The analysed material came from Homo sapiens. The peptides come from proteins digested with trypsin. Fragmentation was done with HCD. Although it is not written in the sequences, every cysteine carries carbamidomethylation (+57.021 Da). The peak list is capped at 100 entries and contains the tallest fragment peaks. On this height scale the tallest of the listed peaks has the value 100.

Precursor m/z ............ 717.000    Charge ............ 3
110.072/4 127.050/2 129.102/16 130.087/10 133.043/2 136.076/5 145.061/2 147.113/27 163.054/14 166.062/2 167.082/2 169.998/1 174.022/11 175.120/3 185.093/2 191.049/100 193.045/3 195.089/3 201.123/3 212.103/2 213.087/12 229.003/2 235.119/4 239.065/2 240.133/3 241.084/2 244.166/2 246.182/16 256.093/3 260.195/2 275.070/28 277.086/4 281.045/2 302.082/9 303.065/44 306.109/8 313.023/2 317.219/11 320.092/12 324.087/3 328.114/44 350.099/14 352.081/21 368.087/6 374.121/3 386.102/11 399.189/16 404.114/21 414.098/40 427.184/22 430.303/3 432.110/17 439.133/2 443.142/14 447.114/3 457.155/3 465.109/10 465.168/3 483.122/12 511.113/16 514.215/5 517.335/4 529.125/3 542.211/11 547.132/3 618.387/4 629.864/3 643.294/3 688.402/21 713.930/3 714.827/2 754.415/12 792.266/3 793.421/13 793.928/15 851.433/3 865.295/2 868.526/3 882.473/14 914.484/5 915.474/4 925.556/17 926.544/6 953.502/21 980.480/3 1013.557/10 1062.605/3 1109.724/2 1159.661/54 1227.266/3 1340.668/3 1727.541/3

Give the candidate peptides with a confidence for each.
{"(carb)-M(ox)EEDPDDVPHGHITSLAVK": "99%"}

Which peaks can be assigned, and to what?
ion	m/z
y1	147.113
y2	246.182
y3	317.219
y4	430.303
y5	517.335
y6	618.387
y8	868.526
y9	925.556
y10	1062.605
y11	1159.661
y12^2+	629.864
y15^2+	793.421
b1	191.049
b2	320.092
y1-H2O	129.102
y1-NH3	130.087
b2-CH4SO	256.093
b2-H2O	302.082
a1	163.054
int. DPD	328.114
int. EED	374.121
int. PDDV	427.184
int. DPDD	443.142
int. EDPD	457.155
imm. H	110.072
y15^2+ 13C	793.928

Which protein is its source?
N-alpha-acetyltransferase 10 (NAA10, P41227), residues 60 to 78.

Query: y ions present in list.
y1, y2, y3, y4, y5, y6, y8, y9, y10, y11, y12 and y15.

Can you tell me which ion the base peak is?
For m/z 191.049, the assignment is b1: the first residue (M), charge 1+.

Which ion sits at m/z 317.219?
m/z 317.219: y3, the last 3 residues (AVK), charge 1+.